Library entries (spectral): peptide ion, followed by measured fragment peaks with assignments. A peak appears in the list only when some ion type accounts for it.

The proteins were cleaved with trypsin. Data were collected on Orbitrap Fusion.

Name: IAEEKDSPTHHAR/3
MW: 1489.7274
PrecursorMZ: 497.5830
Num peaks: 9
175.12 32 y1
185.13 44 b2
246.16 33 y2
359.69 35 y6^2
383.21 93 y3
520.27 54 y4
718.37 94 y6
805.41 100 y7
920.43 43 y8
Est. probability: 0.99

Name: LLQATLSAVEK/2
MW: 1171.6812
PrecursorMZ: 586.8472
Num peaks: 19
129.10 43 y1-H2O
147.11 9 y1
159.08 9 int SA
199.18 100 a2
200.10 11 int QA
227.18 27 b2
242.15 16 int LQ
258.14 40 y2-H2O
276.16 31 y2
355.23 10 b3
375.22 27 y3
446.26 15 y4
464.76 46 y9-H2O^2
533.29 79 y5
646.38 38 y6
747.42 59 y7
818.46 73 y8
929.49 13 y9-NH3
946.52 25 y9
Est. probability: 0.99

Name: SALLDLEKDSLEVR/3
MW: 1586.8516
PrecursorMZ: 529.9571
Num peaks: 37
131.08 100 a2
157.13 9 int AL-CO
159.08 44 b2
175.12 18 y1
185.13 5 int AL
199.18 31 int LL-CO
201.12 29 int SL
215.14 5 int LE-CO
227.18 11 int LL
229.12 24 int LD
243.13 7 int LE
272.16 22 b3
274.19 52 y2
342.20 37 int LLD
358.16 8 int DLE
403.23 15 y3
423.74 18 y7^2
471.25 8 int LDLE
479.25 11 y8-H2O^2
488.26 9 y8^2
516.31 10 y4
544.80 30 y9^2
593.31 6 y10-H2O^2
593.81 6 y10-H2O^2 isotope
602.31 62 y10^2
603.35 44 y5
649.85 6 y11-H2O^2
658.86 57 y11^2
715.40 42 y12^2
718.37 78 y6
750.92 6 y13^2
751.42 6 y13^2 isotope
846.47 59 y7
957.50 5 y8-H2O
975.51 43 y8
1088.59 13 y9
1203.62 21 y10
Est. probability: 0.99